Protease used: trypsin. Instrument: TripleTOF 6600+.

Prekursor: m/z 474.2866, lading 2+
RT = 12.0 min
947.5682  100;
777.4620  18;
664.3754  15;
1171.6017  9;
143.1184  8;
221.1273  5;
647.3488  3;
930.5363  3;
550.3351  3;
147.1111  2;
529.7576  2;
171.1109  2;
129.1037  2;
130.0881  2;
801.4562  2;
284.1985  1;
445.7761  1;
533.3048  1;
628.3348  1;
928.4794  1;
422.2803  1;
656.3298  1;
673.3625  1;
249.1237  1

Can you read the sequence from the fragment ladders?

For the precursor at m/z 474.2866 in charge state 2+, the neutral mass is 946.559 Da.

Stepping through the y ions from the C-terminus, beginning from water plus a proton (19.018):
y1 147.1111: +128.0933 = K
y3 422.2803: +275.1692 = a mass that would fit F + K
y4 550.3351: +128.0548 = Q
y5 664.3754: +114.0403 = N
y6 777.4620: +113.0866 = L/I
The last y ion falls 170.10 short of MH+, which corresponds to a mass that would fit A + V, or G + L/I

In the b series, reading runs from the N-terminus and begins at a proton (1.007):
b2 171.1109: +170.1036 = a mass that would fit A + V, or G + L/I
b3 284.1985: +113.0876 = L/I
b? 673.3625: +389.1640 = a gap that this step does not resolve
b? 801.4562: +128.0937 = K
The whole peptide (MH+ - H2O) lies 128.10 above the last b ion, matching K

From b 673.3625, y 422.2803 and the neutral mass: 147.07 = F

That gives <gap 170.1036>LNQFKK; these steps do not settle the rest. Leu and Ile weigh the same, so both are written L.

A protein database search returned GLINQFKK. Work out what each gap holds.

170.1036 Da is GL, whose residues add up to 170.106.
Calculated mass 946.560 Da; observed 946.559 Da.

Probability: 0.99
Marked peaks: y1-H2O = 129.1037, y1-NH3 = 130.0881, a2 = 143.1184, y1 = 147.1111, b2 = 171.1109, b3 = 284.1985, y3 = 422.2803, y7++ = 445.7761, y4-NH3 = 533.3048, y4 = 550.3351, y5-NH3 = 647.3488, b6-NH3 = 656.3298, y5 = 664.3754, b6 = 673.3625, y6 = 777.4620, b7 = 801.4562, prec = 947.5682